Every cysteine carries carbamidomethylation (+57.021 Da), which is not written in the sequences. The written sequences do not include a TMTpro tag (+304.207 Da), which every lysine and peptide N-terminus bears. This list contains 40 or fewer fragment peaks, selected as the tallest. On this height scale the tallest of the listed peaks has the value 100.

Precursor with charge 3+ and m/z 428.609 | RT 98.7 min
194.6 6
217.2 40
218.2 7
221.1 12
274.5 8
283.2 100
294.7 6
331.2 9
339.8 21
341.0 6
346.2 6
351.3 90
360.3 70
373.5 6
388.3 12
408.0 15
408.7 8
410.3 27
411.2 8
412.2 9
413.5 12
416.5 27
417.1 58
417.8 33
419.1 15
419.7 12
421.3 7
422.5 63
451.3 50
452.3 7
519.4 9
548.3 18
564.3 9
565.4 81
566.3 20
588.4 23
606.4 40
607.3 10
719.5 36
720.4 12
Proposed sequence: TLSGGIK (90%)
Chemical formula: C45[13C]14H104N10[15N]4O16 | Calculated mass: 1282.8106 Da | Matched intensity: 29% | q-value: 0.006 | From protein: Guanylate-binding protein 3 (GBP3, Q9H0R5) | Residues: 279-285 | Observed mass: 1282.805 Da
Peaks accounted for: y4 2+ 339.8, b6 2+ 417.1, p-H2O 3+ 422.5, y1 451.3, y1 isotope 452.3, b2 519.4, y2 564.3, b3-H2O 588.4, b3 606.4, b3 isotope 607.3

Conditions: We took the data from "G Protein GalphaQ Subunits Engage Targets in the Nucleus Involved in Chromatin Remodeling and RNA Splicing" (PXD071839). The sample analysed here came from Homo sapiens. Recorded for this sample: strain: HEK293A; material: cells; extract: streptavidin pulldown of biotinylated proteins; multiplexed conditions: Galphaq(Q209L)-TurboID, Galphaq(wild type)-TurboID, TurboID-CaaX control. Proteolytic enzyme: trypsin. For these measurements the instrument was Orbitrap Fusion and fragmentation was done by CID. Fragment masses are of low resolution, good to about 0.5 m/z.